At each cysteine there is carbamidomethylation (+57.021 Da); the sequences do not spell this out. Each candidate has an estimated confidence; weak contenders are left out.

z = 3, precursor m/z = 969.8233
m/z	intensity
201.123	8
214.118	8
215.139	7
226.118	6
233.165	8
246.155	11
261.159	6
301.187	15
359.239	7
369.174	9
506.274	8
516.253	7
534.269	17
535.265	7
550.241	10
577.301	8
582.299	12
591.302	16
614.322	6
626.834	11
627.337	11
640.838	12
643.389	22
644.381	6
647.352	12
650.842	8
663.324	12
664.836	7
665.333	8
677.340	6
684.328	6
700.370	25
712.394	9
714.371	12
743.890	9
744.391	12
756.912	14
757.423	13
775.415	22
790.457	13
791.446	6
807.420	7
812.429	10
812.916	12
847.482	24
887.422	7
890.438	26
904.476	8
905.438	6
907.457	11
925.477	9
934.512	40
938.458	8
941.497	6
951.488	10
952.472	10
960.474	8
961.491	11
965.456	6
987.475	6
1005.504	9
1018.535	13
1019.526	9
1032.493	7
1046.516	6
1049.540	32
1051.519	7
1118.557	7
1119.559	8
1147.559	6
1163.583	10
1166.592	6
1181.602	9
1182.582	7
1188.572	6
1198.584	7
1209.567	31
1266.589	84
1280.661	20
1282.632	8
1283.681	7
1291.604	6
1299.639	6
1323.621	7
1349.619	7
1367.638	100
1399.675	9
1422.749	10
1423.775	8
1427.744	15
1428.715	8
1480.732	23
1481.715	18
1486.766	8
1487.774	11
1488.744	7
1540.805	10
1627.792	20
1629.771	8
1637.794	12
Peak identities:
y2 +AR 246.155
y3 +L 359.239
y6 +GNL 643.389
y7 +F 790.457
y8 +G 847.482
y9 +S 934.512
y10 +D 1049.540
y11 +C 1209.567
y12 +G 1266.589
y13 +T 1367.638
y13^2 684.328
y14 +I 1480.732
y15 +F 1627.792
y23^2 1299.639
b5 534.269
b6 +L 647.352
b7 +Q 775.415
b8 +D 890.438
b9 +K 1018.535
b10 +Y 1181.602
b10^2 591.302
b11 +V 1280.661
b11^2 640.838
b12 +F 1427.744
b12^2 714.371
b13 +I 1540.805
b17^2 987.475
y13-H2O 1349.619
b5-H2O 516.253
b10-H2O 1163.583
b10-H2O^2 582.299
b14-H2O^2 812.429
b14-NH3^2 812.916
a5 506.274
internal-IT 215.139
internal-FI-CO 233.165
internal-FI 261.159
Likeliest peptide: [Gln->pyro-Glu]-QVVSHLQDKYVFITGCDSGFGNLLAR, probability 99%
PTMs: cyclisation to pyroglutamate on the N-terminus
Monoisotopic mass: 2906.4385 Da
Mass error: +3.3 ppm
Matched intensity: 56%
Cleavages seen: 19 of 25
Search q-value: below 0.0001
Stretches of unproven order: Q1-V3, S4-H5, G21-L23, A25-R26

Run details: This sample is of Mus musculus origin. Digestion was done with trypsin. Peptide fragmentation: HCD.